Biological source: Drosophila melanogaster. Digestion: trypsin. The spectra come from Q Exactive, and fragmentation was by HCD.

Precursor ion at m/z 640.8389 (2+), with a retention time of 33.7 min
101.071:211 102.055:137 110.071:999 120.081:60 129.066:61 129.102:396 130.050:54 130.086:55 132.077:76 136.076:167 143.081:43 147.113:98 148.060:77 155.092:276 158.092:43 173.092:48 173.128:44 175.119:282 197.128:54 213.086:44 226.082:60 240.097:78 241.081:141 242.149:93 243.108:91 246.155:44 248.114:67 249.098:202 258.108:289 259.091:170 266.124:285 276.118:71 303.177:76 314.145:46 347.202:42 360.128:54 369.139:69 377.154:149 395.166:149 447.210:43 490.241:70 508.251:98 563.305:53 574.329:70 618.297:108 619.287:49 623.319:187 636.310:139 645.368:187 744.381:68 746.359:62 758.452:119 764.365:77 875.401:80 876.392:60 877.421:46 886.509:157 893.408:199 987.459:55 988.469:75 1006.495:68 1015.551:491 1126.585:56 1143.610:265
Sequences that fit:
#1 HQEQLANLTAR, probability 99%
Precursor error: -0.0 ppm | Matched intensity: 58% | Backbone bonds with an ion: 9 of 10 | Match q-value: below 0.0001
What each peak is: {"175.119": "y1", "246.155": "y2", "347.202": "y3", "574.329": "y5", "645.368": "y6", "758.452": "y7", "886.509": "y8", "1015.551": "y9", "1143.610": "y10", "266.124": "b2", "395.166": "b3", "636.310": "b5", "158.092": "y1-NH3", "1126.585": "y10-NH3", "563.305": "y10-H2O^2", "248.114": "b2-H2O", "249.098": "b2-NH3", "377.154": "b3-H2O", "618.297": "b5-H2O", "619.287": "b5-NH3", "173.092": "internal TA", "240.097": "internal QE-H2O", "242.149": "internal QL", "258.108": "internal QE", "101.071": "immonium Q", "102.055": "immonium E", "110.071": "immonium H"}